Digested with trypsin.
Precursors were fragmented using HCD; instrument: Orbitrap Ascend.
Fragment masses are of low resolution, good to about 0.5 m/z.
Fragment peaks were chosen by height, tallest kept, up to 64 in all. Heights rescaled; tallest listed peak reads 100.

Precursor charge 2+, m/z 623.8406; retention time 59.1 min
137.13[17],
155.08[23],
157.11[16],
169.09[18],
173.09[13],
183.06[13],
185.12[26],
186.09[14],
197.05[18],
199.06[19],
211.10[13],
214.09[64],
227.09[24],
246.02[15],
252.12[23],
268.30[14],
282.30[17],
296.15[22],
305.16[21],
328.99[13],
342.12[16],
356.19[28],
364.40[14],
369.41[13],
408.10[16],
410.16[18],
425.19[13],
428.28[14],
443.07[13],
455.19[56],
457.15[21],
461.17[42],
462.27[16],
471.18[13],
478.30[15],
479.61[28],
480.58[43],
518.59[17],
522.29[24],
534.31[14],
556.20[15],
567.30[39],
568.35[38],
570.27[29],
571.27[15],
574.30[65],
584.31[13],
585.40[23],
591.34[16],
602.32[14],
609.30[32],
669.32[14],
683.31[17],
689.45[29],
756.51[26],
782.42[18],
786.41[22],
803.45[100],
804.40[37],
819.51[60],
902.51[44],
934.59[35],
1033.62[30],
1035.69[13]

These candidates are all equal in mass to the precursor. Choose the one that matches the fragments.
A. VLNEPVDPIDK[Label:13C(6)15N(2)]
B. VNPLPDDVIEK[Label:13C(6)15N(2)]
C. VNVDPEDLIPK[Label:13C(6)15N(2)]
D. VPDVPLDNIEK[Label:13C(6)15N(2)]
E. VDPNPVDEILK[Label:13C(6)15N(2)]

Answer: C, VNVDPEDLIPK[Label:13C(6)15N(2)]. The number of matched b and y ions is 4 for A, 4 for B, 10 for C, 3 for D and 3 for E.

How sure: 99%
Peak assignments:
137.13  y1-H2O
155.08  y1
197.05  b2-NH3
214.09  b2
252.12  y2
296.15  b3-NH3
410.16  b4-H2O
428.28  b4
478.30  y4
574.30  y10++
819.51  y7
934.59  y8
1033.62  y9